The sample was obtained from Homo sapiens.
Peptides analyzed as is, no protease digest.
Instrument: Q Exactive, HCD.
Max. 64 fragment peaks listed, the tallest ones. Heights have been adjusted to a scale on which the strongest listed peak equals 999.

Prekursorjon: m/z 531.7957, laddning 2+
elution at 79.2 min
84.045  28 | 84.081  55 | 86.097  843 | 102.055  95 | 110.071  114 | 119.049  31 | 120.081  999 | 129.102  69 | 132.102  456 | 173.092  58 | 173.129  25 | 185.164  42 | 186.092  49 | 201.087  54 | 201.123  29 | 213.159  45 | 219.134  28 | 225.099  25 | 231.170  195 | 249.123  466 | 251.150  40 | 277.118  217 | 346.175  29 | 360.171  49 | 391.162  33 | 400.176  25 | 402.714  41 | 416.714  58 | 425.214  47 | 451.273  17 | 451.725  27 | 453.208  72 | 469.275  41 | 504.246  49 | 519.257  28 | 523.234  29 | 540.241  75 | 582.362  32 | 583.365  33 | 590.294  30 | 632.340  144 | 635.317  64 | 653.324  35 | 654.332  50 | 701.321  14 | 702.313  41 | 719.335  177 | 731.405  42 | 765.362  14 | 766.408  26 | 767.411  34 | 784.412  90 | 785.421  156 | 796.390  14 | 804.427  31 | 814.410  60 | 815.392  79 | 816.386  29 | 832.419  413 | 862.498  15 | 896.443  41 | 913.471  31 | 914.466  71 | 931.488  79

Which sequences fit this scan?
AEKNFELVI, probability 0.99

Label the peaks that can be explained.
  120.081 imm. F
  86.097 imm. L/I
  249.123 int. FE-CO
  132.102 y1
  832.419 b7
  277.118 int. FE
  231.170 y2
  719.335 b6
  102.055 imm. E
  815.392 b7-NH3
  931.488 b8
  914.466 b8-NH3
  814.410 b7-H2O
  173.092 a2
  416.714 b7²⁺
  84.081 imm. K-NH3
  201.087 b2
  360.171 b6²⁺
  504.246 int. NFEL
  425.214 b4-H2O
  213.159 y2-H2O
  702.313 b6-NH3
  391.162 int. NFE
  913.471 b8-H2O
  804.427 a7
  590.294 b5
  84.045 imm. E-H2O
  519.257 int. EKNF
  862.498 y7
  701.321 b6-H2O

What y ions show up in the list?
y1, y2 and y7.

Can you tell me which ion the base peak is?
The ion imm. F gives the peak at m/z 120.081; it corresponds to the immonium ion of phenylalanine.

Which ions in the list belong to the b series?
b2, b5, b6, b7 and b8.

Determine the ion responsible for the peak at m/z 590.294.
m/z 590.294 = b5; the first 5 residues (AEKNF), charge 1+.